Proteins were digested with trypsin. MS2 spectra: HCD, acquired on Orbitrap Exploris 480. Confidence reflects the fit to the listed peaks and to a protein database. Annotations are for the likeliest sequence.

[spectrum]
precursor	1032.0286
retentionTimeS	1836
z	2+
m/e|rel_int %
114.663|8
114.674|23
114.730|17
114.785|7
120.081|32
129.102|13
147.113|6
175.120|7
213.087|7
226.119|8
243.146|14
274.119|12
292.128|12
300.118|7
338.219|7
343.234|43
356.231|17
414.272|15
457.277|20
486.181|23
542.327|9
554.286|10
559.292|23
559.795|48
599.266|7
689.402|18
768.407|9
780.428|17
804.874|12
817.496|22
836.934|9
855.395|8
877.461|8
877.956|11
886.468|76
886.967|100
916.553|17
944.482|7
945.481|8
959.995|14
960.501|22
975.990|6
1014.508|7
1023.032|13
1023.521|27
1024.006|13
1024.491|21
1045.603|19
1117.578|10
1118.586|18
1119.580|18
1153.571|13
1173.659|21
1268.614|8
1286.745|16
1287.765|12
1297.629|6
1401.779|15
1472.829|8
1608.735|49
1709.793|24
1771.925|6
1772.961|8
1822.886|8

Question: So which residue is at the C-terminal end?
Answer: That is lysine (K).

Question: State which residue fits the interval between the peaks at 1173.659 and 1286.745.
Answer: Subtraction gives 113.086, which matches the residue mass of leucine or isoleucine (L/I) (113.084).

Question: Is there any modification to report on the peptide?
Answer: Negative.

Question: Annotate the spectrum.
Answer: 147.113: y1 +K, 343.234: y3 +PV, 414.272: y4 +A, 542.327: y5 +Q, 689.402: y6 +F, 817.496: y7 +K, 916.553: y8 +V, 1045.603: y9 +E, 1173.659: y10 +Q, 1286.745: y11 +L, 1401.779: y12 +D, 1472.829: y13 +A, 780.428: y14^2 +S, 1771.925: y16 +PD, 886.468: y16^2, 959.995: y17^2 +F, 292.128: b3 +GSF, 129.102: y1-18, 877.461: y16-18^2, 877.956: y16-17^2, 274.119: b3-18, 1023.032: precursor-18^2, 1023.521: precursor-17^2, 300.118: int. PDS, 486.181: int. PDSAD, 599.266: int. PDSADL, 120.081: immonium F, 886.967: y16^2 M+1, 960.501: y17^2 M+1

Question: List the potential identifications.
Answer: GSFPDSADLQEVKFQAPVK
Probability correct: 99%
Also possible: nothing close

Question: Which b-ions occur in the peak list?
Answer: b3.